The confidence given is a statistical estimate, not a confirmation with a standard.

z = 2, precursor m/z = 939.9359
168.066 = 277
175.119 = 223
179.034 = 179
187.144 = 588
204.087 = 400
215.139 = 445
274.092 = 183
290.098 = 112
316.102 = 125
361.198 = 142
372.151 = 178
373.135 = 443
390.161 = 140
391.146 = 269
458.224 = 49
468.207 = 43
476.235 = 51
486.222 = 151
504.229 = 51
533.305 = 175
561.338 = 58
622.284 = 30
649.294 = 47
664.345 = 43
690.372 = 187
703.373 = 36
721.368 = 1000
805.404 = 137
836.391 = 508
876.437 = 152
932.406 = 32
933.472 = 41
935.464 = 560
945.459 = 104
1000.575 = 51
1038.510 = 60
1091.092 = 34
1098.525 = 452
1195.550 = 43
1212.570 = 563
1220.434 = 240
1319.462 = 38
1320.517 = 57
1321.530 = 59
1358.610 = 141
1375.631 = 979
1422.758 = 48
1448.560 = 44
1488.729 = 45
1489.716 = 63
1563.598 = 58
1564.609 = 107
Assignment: SSN[Deamidated]TIYNYVDGMSSALR
Match confidence: almost certain
Mods: deamidation on N3
Elemental formula: C79H123N21O30S
Theoretical neutral mass: 1877.8465 Da
Matched intensity: 67%
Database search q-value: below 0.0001
Peaks accounted for:
175.119 → y1
187.144 → int. TI-28
215.139 → int. TI
290.098 → b3
373.135 → b4-18
391.146 → b4
476.235 → a5
486.222 → b5-18
504.229 → b5
533.305 → y5
664.345 → y6
721.368 → y7
836.391 → y8
935.464 → y9
1098.525 → y10
1195.550 → y11-17
1212.570 → y11
1358.610 → y12-17
1375.631 → y12
1488.729 → y13

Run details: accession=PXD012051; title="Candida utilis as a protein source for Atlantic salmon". The sample was prepared from Salmo salar. Experimental condition: material: blood plasma. Peptides were produced with trypsin as the protease. Instrument for these spectra: Q Exactive.